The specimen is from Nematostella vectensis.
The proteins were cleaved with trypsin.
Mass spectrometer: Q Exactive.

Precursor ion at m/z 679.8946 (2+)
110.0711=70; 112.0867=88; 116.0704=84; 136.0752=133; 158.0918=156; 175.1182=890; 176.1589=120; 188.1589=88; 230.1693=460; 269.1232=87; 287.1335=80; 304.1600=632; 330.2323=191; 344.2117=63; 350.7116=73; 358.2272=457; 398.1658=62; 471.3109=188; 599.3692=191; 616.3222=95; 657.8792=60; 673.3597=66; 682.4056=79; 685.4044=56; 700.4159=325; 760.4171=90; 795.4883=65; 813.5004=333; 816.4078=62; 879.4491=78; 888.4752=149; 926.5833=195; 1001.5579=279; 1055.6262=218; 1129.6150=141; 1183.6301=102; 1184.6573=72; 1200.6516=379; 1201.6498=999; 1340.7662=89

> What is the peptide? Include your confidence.
[+229.1629]-QIQTLLEER, 0.99

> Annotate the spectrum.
{"112.0867": "imm R-NH3", "158.0918": "y(1)-NH3", "175.1182": "y(1)", "230.1693": "cleaved tag", "287.1335": "y(2)-NH3", "304.1600": "y(2)", "330.2323": "a(1)", "358.2272": "b(1)", "471.3109": "b(2)", "599.3692": "b(3)", "682.4056": "b(4)-H2O", "700.4159": "b(4)", "760.4171": "y(6)", "795.4883": "b(5)-H2O", "813.5004": "b(5)", "888.4752": "y(7)", "926.5833": "b(6)", "1001.5579": "y(8)", "1055.6262": "b(7)", "1184.6573": "b(8)"}

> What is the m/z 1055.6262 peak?
m/z 1055.6262 corresponds to b(7), i.e. the first 7 residues (QIQTLLE), charge 1+.

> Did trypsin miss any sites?
No missed sites.